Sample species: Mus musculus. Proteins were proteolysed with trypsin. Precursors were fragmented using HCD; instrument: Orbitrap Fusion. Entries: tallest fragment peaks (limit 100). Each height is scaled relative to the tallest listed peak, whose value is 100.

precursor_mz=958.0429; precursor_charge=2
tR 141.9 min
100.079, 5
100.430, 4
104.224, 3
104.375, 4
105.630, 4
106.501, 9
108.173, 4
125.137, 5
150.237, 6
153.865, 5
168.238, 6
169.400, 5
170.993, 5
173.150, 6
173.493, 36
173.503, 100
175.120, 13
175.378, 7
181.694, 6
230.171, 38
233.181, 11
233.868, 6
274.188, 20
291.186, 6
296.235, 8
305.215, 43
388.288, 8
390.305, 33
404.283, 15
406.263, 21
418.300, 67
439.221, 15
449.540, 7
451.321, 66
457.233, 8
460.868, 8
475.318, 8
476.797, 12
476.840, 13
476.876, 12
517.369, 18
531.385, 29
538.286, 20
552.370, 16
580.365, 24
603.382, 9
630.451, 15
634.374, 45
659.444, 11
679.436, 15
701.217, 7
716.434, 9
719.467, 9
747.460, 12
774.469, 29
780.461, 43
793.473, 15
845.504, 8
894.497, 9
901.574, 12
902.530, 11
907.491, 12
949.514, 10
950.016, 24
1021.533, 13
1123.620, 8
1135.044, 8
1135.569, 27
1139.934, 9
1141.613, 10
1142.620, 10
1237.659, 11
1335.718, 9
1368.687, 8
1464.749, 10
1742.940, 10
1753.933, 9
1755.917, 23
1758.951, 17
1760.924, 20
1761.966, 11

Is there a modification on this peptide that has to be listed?
Yes, it bears a TMTpro tag on the N-terminus and a TMTpro tag on K11.

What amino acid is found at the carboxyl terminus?
Lysine (K)

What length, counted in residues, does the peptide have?
A total of 11 residues.

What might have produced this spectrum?
(+304.21)-LLQDANYNVEK(+304.21) (very high, 99%)

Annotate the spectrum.
305.215: intact tag; 390.305: a1; 418.300: b1; 451.321: y1; 531.385: b2; 580.365: y2; 659.444: b3; 679.436: y3; 774.469: b4; 793.473: y4; 845.504: b5; 1123.620: y7-H2O; 1141.613: y7; 1142.620: y7 isotope; 1335.718: b9; 1464.749: b10

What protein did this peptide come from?
ATP-dependent clpX-like chaperone, mitochondrial (Clpx, Q9JHS4), residues 340 to 350.

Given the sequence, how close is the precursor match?
The m/z should be 958.0427 in theory, so the error is +0.2 ppm.

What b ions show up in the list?
b1, b2, b3, b4, b5, b9 and b10.